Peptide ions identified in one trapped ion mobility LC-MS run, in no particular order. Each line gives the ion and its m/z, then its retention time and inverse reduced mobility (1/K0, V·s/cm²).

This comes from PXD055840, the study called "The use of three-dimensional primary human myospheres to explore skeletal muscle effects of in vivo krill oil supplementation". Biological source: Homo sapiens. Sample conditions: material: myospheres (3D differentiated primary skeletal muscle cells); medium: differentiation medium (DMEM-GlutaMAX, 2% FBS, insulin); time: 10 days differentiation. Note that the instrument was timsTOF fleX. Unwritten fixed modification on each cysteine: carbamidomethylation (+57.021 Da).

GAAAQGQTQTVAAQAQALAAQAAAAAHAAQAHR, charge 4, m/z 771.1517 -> 1/K0 0.988, RT 33.8 min
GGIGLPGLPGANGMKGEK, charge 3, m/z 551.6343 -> 1/K0 0.865, RT 12.0 min
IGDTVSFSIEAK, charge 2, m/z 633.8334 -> 1/K0 0.916, RT 26.7 min
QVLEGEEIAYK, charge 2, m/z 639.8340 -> 1/K0 0.941, RT 20.7 min
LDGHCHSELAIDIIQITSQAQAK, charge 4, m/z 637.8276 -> 1/K0 0.891, RT 33.9 min
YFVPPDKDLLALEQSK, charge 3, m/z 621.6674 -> 1/K0 0.866, RT 31.7 min
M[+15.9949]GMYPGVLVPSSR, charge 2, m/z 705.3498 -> 1/K0 0.948, RT 25.8 min
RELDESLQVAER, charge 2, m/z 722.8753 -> 1/K0 0.968, RT 17.0 min
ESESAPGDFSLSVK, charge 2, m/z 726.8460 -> 1/K0 0.990, RT 24.9 min
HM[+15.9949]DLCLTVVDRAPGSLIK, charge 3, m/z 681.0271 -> 1/K0 0.921, RT 27.6 min
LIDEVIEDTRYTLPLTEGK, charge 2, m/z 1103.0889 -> 1/K0 1.250, RT 34.6 min
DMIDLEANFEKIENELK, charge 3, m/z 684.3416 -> 1/K0 0.895, RT 41.8 min
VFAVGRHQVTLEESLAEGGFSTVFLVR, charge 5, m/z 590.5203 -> 1/K0 0.905, RT 38.5 min
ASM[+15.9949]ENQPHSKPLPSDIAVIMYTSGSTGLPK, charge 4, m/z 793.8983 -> 1/K0 1.029, RT 32.2 min
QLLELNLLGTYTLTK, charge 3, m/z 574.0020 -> 1/K0 0.858, RT 27.4 min
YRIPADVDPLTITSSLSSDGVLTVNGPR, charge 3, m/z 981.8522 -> 1/K0 1.029, RT 38.7 min
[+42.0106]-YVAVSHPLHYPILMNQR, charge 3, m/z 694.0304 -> 1/K0 0.902, RT 34.7 min
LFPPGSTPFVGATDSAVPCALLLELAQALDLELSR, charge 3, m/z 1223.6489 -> 1/K0 1.219, RT 42.2 min
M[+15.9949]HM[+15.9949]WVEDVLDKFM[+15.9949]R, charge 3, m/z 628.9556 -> 1/K0 0.857, RT 33.1 min
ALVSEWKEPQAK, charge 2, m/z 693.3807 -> 1/K0 0.949, RT 17.9 min
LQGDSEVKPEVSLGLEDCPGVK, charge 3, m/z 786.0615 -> 1/K0 0.887, RT 25.8 min
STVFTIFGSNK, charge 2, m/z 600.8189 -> 1/K0 0.880, RT 22.9 min
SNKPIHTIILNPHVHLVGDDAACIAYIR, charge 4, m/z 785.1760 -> 1/K0 0.996, RT 28.6 min
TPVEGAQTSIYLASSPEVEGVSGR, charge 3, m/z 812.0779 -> 1/K0 1.055, RT 29.6 min
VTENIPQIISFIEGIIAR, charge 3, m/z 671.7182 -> 1/K0 0.921, RT 42.2 min
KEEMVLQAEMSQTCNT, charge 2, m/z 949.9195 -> 1/K0 1.075, RT 23.7 min
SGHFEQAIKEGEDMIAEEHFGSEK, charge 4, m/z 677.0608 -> 1/K0 0.875, RT 31.6 min
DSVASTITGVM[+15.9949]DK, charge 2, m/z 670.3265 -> 1/K0 0.936, RT 21.1 min
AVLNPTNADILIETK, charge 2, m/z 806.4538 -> 1/K0 1.050, RT 31.7 min
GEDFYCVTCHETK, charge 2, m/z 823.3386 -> 1/K0 0.996, RT 17.0 min
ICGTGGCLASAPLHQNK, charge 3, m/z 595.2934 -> 1/K0 0.884, RT 15.3 min
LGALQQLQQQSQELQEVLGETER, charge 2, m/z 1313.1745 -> 1/K0 1.258, RT 41.5 min
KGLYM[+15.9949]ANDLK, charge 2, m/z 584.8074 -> 1/K0 0.884, RT 11.9 min
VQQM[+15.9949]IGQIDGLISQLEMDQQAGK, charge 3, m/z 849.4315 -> 1/K0 1.044, RT 39.7 min
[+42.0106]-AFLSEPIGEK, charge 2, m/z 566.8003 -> 1/K0 0.856, RT 25.7 min
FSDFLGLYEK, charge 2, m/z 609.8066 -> 1/K0 0.883, RT 34.1 min
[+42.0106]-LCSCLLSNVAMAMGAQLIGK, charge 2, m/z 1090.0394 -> 1/K0 1.176, RT 39.2 min
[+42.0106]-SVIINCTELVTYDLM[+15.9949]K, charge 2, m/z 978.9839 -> 1/K0 1.124, RT 35.0 min
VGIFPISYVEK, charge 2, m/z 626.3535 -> 1/K0 0.951, RT 35.0 min
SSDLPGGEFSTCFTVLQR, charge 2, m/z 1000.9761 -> 1/K0 1.133, RT 34.4 min
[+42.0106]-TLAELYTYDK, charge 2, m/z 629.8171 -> 1/K0 0.924, RT 24.4 min
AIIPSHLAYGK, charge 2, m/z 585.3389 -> 1/K0 0.885, RT 20.4 min
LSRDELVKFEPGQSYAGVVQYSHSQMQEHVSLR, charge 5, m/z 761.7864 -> 1/K0 0.986, RT 28.9 min
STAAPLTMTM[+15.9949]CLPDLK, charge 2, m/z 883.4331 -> 1/K0 1.097, RT 32.3 min
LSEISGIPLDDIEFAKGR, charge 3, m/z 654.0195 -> 1/K0 0.896, RT 29.4 min
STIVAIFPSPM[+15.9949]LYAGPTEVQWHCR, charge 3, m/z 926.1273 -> 1/K0 0.955, RT 36.8 min
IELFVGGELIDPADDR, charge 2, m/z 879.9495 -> 1/K0 1.068, RT 38.0 min
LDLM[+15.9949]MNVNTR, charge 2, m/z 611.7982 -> 1/K0 0.873, RT 24.2 min